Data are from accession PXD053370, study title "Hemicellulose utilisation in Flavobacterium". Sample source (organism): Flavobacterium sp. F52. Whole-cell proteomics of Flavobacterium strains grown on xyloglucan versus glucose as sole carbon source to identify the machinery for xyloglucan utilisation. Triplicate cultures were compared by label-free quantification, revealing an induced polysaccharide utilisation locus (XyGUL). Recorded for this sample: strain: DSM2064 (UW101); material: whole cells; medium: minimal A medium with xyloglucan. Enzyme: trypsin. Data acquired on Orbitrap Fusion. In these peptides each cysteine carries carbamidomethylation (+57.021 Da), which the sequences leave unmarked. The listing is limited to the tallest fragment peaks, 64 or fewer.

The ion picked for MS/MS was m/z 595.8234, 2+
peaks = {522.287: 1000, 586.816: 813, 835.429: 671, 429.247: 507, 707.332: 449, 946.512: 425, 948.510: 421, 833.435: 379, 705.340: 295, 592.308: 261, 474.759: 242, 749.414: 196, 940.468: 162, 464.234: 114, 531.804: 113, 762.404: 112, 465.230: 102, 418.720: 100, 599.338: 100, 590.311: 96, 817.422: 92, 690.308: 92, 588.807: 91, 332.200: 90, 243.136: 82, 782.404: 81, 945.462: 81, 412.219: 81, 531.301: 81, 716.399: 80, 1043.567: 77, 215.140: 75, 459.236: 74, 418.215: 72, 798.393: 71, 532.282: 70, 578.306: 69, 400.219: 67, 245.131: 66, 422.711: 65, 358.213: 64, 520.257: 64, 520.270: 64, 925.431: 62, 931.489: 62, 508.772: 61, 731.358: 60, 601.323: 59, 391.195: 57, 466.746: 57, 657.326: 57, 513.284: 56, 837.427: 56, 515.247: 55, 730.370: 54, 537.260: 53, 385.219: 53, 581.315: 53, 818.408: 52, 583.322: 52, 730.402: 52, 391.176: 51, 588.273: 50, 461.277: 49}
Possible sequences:
  FPLKDENTVK (0.99)
Formula: C54H87N13O17 | Calculated monoisotopic mass: 1189.6343 Da | Error: -1.7 ppm | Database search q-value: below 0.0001 | Measured neutral mass: 1189.632 Da | Stretches of unproven order: V9-K10
Assignments:
461.28,y(4)
590.31,y(5)
705.34,y(6)
833.44,y(7)
946.51,y(8)
1043.57,y(9)
522.29,y(9)^2
245.13,b(2)
358.21,b(3)
601.32,b(5)
730.37,b(6)
422.71,b(7)^2
945.46,b(8)
513.28,y(9)-H2O^2
583.32,b(5)-H2O
464.23,b(8)-H2O^2
586.82,p-H2O^2